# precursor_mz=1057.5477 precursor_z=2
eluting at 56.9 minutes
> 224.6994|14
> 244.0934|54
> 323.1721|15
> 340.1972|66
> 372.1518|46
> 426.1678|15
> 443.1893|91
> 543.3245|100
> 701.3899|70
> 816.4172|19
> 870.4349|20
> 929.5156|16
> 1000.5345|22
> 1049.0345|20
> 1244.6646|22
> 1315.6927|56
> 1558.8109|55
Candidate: DQQAIDKAMIALDGTPNKGK
Posterior probability: 99%
Modified residues: none
Bonds covered: 11 of 19
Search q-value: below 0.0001
Protein match: Enolase (eno, Q8DTS9)
Taxon: Streptococcus mutans
Residues whose order the peaks leave open: D1-Q2, D6-K7, M9-I10, G14-T15, P16-K20
Identified fragments:
543.3245,y5
443.1893,b4
701.3899,y7
340.1972,int PNK
1315.6927,y13
1558.8109,y15
244.0934,b2
372.1518,b3
1000.5345,y10
1244.6646,y12
1049.0345,p-NH3(2+)
870.4349,b8
816.4172,y8
929.5156,y9
426.1678,b4-NH3

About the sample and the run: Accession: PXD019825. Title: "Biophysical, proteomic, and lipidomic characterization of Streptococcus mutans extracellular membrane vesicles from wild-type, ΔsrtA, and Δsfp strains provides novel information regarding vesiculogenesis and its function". Material from Streptococcus mutans serotype C was analysed. Recorded for this sample: material: cytoplasmic membrane; medium: Terleckyj defined medium; genotype: sfp deletion. Enzyme: trypsin. Spectrometer: Q Exactive HF.